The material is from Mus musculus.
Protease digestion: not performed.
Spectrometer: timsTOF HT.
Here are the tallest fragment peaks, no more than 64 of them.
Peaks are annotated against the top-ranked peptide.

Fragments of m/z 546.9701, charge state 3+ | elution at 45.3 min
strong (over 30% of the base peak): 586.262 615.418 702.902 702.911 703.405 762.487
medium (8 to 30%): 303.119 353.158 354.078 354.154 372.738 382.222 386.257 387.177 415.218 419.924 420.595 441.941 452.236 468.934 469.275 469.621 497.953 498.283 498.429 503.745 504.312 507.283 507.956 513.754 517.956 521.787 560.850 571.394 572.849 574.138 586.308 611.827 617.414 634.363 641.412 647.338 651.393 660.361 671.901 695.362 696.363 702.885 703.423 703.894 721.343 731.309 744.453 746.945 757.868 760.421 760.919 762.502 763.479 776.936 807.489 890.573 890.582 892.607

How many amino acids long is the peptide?
Peptide length = 13 residues.

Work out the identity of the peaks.
354.15 b3-H2O, 372.74 y6-H2O(2+), 503.75 b8-H2O(2+), 517.96 y12(3+), 586.26 b5, 615.42 y5, 647.34 b10(2+), 695.36 b11-NH3(2+), 702.90 y11(2+), 703.41 y11(2+) 13C, 731.31 b6-H2O, 760.42 b12(2+), 760.92 b12(2+) 13C, 762.49 y6, 890.58 y7

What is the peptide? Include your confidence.
SFHDVYKFIRLLT
Conf.: high